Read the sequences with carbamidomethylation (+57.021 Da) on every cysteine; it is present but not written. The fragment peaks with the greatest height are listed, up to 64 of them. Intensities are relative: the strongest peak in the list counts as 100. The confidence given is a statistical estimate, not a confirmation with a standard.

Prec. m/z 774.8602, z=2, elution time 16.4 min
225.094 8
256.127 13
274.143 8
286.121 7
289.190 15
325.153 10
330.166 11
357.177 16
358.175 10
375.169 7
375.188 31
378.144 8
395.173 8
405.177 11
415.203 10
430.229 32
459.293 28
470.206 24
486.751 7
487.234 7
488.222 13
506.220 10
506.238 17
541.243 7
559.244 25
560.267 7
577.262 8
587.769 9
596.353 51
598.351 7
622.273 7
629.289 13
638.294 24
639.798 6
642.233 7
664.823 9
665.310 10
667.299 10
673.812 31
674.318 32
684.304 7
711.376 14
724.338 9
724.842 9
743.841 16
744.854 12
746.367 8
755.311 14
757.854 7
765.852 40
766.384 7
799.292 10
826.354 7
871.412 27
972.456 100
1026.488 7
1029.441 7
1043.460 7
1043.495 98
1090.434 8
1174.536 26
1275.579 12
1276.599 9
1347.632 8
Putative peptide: TTATMATCDHGIAAK
Assignment confidence: confident
Modifications: only the fixed ones | Monoisotopic mass: 1547.7072 Da | Mass error: -0.9 ppm | Intensity explained: 64% | Bond coverage: 11 of 14 | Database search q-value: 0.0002 | Neutral mass: 1547.706 Da
Assignments: b3-H2O (256.127), b3 (274.143), y3 (289.190), b4-H2O (357.177), int(ATMA) (375.169), b4 (375.188), int(TATM) (405.177), y5 (459.293), b5-H2O (488.222), b5 (506.220), b6 (577.262), y11++ (587.769), y6 (596.353), y12-H2O++ (629.289), y12++ (638.294), y13-NH3++ (665.310), y13++ (673.812), y13++ isotope (674.318), y7 (711.376), y14++ (724.338), y14++ isotope (724.842), p-H2O++ (765.852), y8 (871.412), y9 (972.456), y10 (1043.495), b10 (1090.434), y11 (1174.536), y12 (1275.579)

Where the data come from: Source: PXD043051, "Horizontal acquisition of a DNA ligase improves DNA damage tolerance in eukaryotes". The biological source of the sample is Adineta vaga. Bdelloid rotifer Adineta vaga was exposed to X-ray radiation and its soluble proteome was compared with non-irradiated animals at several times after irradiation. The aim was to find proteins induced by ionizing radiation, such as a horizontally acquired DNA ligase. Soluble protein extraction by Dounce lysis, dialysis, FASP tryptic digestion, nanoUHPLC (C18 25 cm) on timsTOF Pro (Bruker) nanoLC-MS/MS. Recorded for this sample: material: whole animal soluble protein extract. Peptides were produced with trypsin as the protease. Mass spectrometer used: timsTOF Pro.